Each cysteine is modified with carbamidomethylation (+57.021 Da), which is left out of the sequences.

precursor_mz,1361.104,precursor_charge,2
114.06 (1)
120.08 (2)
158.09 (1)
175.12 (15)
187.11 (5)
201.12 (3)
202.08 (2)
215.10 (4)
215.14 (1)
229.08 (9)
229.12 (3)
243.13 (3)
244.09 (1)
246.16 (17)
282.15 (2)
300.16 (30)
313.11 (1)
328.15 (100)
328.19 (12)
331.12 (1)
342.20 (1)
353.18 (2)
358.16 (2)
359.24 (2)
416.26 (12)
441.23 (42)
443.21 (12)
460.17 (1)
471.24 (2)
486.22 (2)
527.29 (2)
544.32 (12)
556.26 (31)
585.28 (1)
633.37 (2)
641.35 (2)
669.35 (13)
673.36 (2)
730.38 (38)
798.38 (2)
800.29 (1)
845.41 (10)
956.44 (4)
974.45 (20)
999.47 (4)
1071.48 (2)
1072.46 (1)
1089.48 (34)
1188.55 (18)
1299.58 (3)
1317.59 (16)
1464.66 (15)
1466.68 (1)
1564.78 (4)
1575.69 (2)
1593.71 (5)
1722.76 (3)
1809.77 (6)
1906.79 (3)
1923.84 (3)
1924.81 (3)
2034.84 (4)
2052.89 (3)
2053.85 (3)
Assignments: 114.06 -> b(1), 120.08 -> immonium F, 158.09 -> y(1)-NH3, 175.12 -> y(1), 187.11 -> DV-CO internal, 201.12 -> LD-CO internal, 202.08 -> NS internal, 215.10 -> DV internal, 215.14 -> IE-CO internal, 229.08 -> b(2), 229.12 -> LD internal, 243.13 -> IE internal, 244.09 -> EN internal, 246.16 -> y(2), 300.16 -> a(3), 313.11 -> ENS-H2O internal, 328.15 -> b(3), 328.19 -> DVL internal, 331.12 -> ENS internal, 342.20 -> LDI internal, 358.16 -> DIE internal, 359.24 -> y(3), 416.26 -> y(4), 441.23 -> b(4), 443.21 -> DVLD internal, 460.17 -> ENSE internal, 471.24 -> LDIE internal, 527.29 -> y(5)-NH3, 544.32 -> y(5), 556.26 -> b(5), 641.35 -> a(6), 669.35 -> b(6), 673.36 -> y(6), 730.38 -> y(7), 798.38 -> b(7), 845.41 -> y(8), 956.44 -> y(9)-H2O, 974.45 -> y(9), 999.47 -> b(9), 1071.48 -> y(10)-H2O, 1072.46 -> y(10)-NH3, 1089.48 -> y(10), 1188.55 -> y(11), 1299.58 -> y(12)-H2O, 1317.59 -> y(12), 1464.66 -> y(13), 1575.69 -> y(14)-H2O, 1593.71 -> y(14), 1722.76 -> y(15), 1809.77 -> y(16), 1906.79 -> y(17)-NH3, 2034.84 -> y(18)-H2O
Peptide: [Acetyl]-ADVLDIENSEEFEVDEDGEQGIAR
ID confidence: 0.99
Alternative assignments: none
PTMs: acetylation on the N-terminus
Calculated mass: 2720.1937 Da
Precursor neutral mass: 2720.193 Da
Residues whose order the peaks leave open: none

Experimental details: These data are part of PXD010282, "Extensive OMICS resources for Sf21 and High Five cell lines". Species in the dataset: Spodoptera frugiperda and Trichoplusia ni. Recorded for this sample: strain: Sf21; material: cells; extract: tryptic peptides, high pH reversed-phase prefractionated; method: MaxQuant Andromeda peak list, HCD FTMS. Peptides were produced with trypsin as the protease. These are deconvoluted peaks, so an ion of higher charge, the precursor included, can appear at its 1+ m/z.